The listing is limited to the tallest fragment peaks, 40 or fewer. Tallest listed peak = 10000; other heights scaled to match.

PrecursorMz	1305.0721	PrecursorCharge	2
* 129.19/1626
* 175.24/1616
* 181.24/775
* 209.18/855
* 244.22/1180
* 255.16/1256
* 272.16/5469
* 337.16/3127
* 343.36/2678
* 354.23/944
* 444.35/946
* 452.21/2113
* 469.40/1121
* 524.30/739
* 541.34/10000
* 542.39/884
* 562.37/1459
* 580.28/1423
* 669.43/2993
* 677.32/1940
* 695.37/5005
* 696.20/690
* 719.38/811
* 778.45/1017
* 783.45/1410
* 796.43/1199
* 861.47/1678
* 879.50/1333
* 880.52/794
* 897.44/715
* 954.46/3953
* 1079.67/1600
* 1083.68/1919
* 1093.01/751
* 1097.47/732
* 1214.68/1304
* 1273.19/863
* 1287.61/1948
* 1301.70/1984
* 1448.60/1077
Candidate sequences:
1) (pyro)-QPQDKDTM(ox)FAFSMEGNNQPTAPR [99%]
PTMs: cyclisation to pyroglutamate on the N-terminus and oxidation on M8
Theoretical neutral mass: 2608.1322 Da
Mass error: -1.0 ppm
Bond coverage: 18 of 22
Observed mass: 2608.130 Da
Order not shown by the fragments: Q1-P2, M8-A10, M13-E14
Peak annotations: 175.24 y(1), 181.24 a(2), 209.18 b(2), 255.16 y(2)-NH3, 272.16 y(2), 337.16 b(3), 343.36 y(3), 444.35 y(4), 452.21 b(4), 524.30 y(5)-NH3, 541.34 y(5), 542.39 y(5) M+1, 562.37 b(5)-H2O, 580.28 b(5), 669.43 y(6), 677.32 b(6)-H2O, 695.37 b(6), 696.20 b(6) M+1, 778.45 b(7)-H2O, 783.45 y(7), 796.43 b(7), 879.50 y(8)-H2O, 897.44 y(8), 954.46 y(9), 1079.67 y(19)(2+), 1083.68 y(10) or b(19)(2+), 1214.68 y(11), 1301.70 y(12), 1448.60 y(13)

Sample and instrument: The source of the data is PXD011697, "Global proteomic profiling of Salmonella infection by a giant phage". Protein digestion was performed with trypsin. The spectra were recorded on Orbitrap Fusion Lumos. Fragment m/z values are accurate only to about 0.5.